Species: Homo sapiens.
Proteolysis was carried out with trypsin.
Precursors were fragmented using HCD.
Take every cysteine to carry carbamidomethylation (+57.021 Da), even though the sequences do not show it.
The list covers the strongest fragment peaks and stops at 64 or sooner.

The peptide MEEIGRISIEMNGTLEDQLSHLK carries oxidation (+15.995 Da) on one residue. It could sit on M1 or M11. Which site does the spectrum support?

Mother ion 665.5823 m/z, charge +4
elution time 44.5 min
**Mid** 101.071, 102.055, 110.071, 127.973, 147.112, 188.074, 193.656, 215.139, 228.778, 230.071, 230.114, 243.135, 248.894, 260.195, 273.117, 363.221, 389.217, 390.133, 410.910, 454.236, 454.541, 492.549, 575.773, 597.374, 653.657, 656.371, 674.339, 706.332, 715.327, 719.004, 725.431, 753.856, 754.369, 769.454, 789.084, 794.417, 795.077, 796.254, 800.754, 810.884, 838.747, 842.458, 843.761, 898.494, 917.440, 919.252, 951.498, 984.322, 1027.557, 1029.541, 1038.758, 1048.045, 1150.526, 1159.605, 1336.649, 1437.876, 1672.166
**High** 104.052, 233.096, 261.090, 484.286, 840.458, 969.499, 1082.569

The peptide is MEEIGRISIEM(+15.99)NGTLEDQLSHLK; the site is M11. b2 at 261.090, b3 at 390.133 and b9 at 1029.541 will fit M11 but will not fit M1.

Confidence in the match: 0.99
Peaks accounted for:
101.071,imm(Q)
102.055,imm(E)
104.052,imm(M)
110.071,imm(H)
147.112,y1
215.139,int TL
233.096,a2
243.135,int EI
260.195,y2
261.090,b2
273.117,int NGT
363.221,y6 2+
390.133,b3
484.286,y4
597.374,y5
725.431,y6
840.458,y7
951.498,y8-H2O
969.499,y8
1029.541,b9